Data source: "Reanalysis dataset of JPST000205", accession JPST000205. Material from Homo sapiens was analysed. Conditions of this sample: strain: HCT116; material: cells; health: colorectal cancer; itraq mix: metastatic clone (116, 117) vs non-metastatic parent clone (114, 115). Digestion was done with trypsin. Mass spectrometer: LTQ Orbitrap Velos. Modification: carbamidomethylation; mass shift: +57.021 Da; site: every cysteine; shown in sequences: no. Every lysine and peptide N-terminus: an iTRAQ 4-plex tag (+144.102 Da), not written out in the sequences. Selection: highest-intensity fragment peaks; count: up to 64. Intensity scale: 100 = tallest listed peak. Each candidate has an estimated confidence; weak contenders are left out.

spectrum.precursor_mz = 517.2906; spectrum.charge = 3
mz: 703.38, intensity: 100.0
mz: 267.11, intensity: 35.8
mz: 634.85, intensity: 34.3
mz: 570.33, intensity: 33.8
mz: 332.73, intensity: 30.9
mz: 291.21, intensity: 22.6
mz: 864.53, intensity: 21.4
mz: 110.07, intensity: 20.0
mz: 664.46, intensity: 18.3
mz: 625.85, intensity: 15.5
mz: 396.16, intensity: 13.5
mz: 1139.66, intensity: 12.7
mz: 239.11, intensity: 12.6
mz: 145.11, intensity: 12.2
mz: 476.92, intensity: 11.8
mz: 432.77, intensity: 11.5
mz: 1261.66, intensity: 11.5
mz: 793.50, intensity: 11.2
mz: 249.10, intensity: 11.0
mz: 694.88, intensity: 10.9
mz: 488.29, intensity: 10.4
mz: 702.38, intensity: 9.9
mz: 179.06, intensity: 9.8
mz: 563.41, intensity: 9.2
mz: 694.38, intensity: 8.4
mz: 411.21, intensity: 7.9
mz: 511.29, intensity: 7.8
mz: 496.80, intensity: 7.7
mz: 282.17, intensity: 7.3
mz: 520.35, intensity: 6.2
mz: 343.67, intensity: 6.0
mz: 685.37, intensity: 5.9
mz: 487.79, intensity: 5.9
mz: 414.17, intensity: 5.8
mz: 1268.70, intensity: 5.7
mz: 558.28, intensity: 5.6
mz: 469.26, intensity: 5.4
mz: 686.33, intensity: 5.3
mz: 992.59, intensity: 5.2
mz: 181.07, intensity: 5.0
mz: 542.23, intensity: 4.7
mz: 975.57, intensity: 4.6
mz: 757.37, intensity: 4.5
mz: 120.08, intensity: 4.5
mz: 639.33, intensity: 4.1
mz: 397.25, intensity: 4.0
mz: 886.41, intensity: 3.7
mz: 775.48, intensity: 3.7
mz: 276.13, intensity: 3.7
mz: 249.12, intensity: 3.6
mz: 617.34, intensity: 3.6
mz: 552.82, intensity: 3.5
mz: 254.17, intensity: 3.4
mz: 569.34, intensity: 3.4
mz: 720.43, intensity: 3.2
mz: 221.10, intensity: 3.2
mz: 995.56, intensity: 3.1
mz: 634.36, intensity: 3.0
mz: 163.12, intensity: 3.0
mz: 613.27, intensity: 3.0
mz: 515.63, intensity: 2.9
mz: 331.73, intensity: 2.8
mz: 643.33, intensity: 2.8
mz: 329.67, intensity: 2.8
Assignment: HEFQAETKK
P(correct): 0.99
Formula: C61[13C]9H112N17[15N]3O19
Theoretical neutral mass: 1548.8626 Da
Precursor error: -8.1 ppm
Explained intensity: 53%
Backbone bonds with an ion: 8 of 8
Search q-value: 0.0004
Protein: Heat shock protein 75 kDa, mitochondrial (TRAP1, Q12931)
Location: 88-96
Observed mass: 1548.850 Da
Order not shown by the fragments: none
Peak identities:
110.07,immonium H
120.08,immonium F
145.11,cleaved tag
254.17,a1
276.13,FQ internal
282.17,b1
291.21,y1
332.73,y3^2
343.67,b4^2
397.25,y4^2
411.21,b2
432.77,y5^2
487.79,y6-H2O^2
488.29,y6-NH3^2
496.80,y6^2
511.29,p-H2O^3
558.28,b3
563.41,y2
570.33,y7^2
625.85,y8-H2O^2
634.85,y8^2
664.46,y3
757.37,b5
775.48,y4-H2O
793.50,y4
864.53,y5
886.41,b6
975.57,y6-NH3
992.59,y6
1139.66,y7
1268.70,y8